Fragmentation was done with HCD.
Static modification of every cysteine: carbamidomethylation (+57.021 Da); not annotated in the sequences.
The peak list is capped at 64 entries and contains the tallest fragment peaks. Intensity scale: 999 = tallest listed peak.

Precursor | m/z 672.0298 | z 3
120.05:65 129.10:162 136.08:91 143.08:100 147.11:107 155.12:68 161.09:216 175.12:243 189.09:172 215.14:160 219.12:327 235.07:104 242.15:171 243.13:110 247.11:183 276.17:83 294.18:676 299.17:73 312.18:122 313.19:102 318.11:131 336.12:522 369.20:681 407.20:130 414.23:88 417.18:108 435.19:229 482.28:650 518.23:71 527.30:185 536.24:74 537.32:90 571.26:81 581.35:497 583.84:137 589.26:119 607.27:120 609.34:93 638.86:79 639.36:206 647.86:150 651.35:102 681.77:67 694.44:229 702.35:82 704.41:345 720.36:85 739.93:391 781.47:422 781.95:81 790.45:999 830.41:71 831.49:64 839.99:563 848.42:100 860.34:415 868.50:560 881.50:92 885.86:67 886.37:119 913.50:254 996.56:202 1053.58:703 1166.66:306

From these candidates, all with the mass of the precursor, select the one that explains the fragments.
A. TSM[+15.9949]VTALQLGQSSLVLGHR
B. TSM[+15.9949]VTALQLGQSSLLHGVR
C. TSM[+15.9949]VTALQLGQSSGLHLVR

Candidate A, TSM[+15.9949]VTALQLGQSSLVLGHR. Ion types: b and y; matched: 26 for A, 23 for B and 22 for C.

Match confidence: 99%
Identified fragments: [(161.09, "a2"), (175.12, "y1"), (189.09, "b2"), (219.12, "internal-M[+15.9949]V-CO"), (235.07, "internal-SM[+15.9949]"), (242.15, "internal-LQ"), (247.11, "internal-M[+15.9949]V"), (299.17, "internal-QLG"), (312.18, "y2"), (313.19, "internal-ALQ"), (318.11, "b3-H2O"), (336.12, "b3"), (369.20, "y3"), (407.20, "a4"), (414.23, "internal-TALQ"), (417.18, "b4-H2O"), (435.19, "b4"), (482.28, "y4"), (518.23, "b5-H2O"), (527.30, "y10++"), (536.24, "b5"), (581.35, "y5"), (583.84, "y11++"), (589.26, "b6-H2O"), (607.27, "b6"), (609.34, "y17+++"), (638.86, "y12-H2O++"), (639.36, "y12-NH3++"), (647.86, "y12++"), (694.44, "y6"), (702.35, "b7-H2O"), (704.41, "y13++"), (720.36, "b7"), (739.93, "y14++"), (781.47, "y7"), (790.45, "y15++"), (830.41, "b8-H2O"), (839.99, "y16++"), (848.42, "b8"), (868.50, "y8"), (881.50, "y17-CH4SO++"), (913.50, "y17++"), (996.56, "y9"), (1053.58, "y10"), (1166.66, "y11")]